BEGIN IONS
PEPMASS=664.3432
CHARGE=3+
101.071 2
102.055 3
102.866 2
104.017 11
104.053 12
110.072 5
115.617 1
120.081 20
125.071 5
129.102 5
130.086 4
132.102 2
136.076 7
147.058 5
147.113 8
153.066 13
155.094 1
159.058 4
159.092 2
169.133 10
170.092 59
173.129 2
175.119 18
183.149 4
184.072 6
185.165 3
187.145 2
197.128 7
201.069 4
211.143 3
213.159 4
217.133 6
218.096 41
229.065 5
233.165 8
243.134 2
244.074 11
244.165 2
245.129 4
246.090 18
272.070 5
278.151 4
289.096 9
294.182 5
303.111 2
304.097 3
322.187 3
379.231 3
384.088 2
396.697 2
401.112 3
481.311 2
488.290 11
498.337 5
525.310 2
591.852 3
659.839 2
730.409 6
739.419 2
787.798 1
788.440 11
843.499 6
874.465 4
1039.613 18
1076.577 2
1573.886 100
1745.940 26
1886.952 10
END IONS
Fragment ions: y1 (175.12), y4 (498.34), y10++ (591.85), y13 (1573.89), y15 (1745.94), b2 (246.09), b3 (303.11), y4-NH3 (481.31), y12-NH3++ (730.41), b2-NH3 (229.07), b4-NH3 (401.11), a2 (218.10), internal-LP-CO (183.15), internal-LP (211.14), internal-PF-CO (217.13), internal-PF (245.13), internal-MGD (304.10), immonium E (102.06), immonium M (104.05), immonium F (120.08)
Shortlist:
  NMGDPFFANRETLPLLR [0.90]
Modifications: none; Monoisotopic mass: 1990.0095 Da; Precursor error: -0.9 ppm; Backbone bonds with an ion: 6 of 16; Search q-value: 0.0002; From protein: Probable N-acetyl-alpha-D-glucosaminyl L-malate deacetylase 2 (bshB2, O31857); Position in protein: 46-62; Species: Bacillus subtilis; Measured neutral mass: 1990.008 Da

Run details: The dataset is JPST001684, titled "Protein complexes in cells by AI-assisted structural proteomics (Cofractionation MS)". The origin of the sample is Bacillus subtilis subsp. subtilis str. 168. The sample: strain: 168. Enzyme used for proteolysis: trypsin. Spectrometer: Q Exactive.